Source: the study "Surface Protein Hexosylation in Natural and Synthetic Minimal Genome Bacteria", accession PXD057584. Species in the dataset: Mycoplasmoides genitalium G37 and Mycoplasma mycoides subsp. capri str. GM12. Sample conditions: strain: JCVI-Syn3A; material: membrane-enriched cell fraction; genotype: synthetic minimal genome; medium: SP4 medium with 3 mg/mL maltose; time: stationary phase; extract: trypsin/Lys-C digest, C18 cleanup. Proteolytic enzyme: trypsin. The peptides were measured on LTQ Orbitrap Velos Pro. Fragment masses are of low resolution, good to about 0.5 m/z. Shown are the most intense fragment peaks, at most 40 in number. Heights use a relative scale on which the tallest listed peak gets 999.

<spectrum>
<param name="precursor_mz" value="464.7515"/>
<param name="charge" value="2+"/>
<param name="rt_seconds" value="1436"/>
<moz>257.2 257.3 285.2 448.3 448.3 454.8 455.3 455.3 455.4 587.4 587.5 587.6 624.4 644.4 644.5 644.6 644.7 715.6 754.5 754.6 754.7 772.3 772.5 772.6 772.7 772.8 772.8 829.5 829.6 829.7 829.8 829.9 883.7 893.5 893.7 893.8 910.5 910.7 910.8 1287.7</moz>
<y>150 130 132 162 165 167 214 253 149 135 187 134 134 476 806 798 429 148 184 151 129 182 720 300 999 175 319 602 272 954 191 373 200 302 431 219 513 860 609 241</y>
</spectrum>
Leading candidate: VGGAGNNAIR (0.90)
Modifications: none; Monoisotopic mass: 927.4886 Da; Mass error: -0.2 ppm; Protein: Cell division protein FtsZ (ftsZ, A0AAE2EJT1); Observed mass: 927.488 Da; Residues whose order the peaks leave open: N6-I9
Annotated peaks: a4 = 257.2; b4 = 285.2; y4-H2O = 455.4; y5 = 587.5; b8-NH3 = 624.4; y6 = 644.5; y7 = 715.6; b9 = 754.5; y8 = 772.7; y9 = 829.7